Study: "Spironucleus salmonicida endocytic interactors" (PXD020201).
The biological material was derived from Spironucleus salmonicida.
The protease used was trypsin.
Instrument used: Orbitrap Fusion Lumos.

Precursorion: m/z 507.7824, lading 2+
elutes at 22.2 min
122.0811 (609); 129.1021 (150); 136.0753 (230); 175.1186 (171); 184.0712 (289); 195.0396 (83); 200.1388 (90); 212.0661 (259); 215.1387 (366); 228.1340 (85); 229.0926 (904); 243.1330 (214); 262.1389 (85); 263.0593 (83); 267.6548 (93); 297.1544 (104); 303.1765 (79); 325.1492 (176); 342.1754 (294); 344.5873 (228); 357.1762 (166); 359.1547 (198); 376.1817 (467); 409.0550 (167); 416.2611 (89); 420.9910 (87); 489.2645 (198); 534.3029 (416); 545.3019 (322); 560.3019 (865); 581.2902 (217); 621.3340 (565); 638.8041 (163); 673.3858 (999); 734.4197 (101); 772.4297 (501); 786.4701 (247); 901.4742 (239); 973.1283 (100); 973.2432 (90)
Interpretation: NNIIALNDK (0.99)
Modified residues: none; Theoretical neutral mass: 1013.5506 Da; Mass error: -0.3 ppm; Share of listed intensity explained: 46%; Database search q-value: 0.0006; Precursor neutral mass: 1013.550 Da; Stretches of unproven order: D8-K9
Ions assigned: [(129.1021, "y1-H2O"), (200.1388, "internal NI-CO"), (212.0661, "b2-NH3"), (228.1340, "internal NI"), (229.0926, "b2"), (262.1389, "y2"), (325.1492, "b3-NH3"), (342.1754, "b3"), (359.1547, "y3-NH3"), (376.1817, "y3"), (489.2645, "y4"), (560.3019, "y5"), (673.3858, "y6"), (786.4701, "y7")]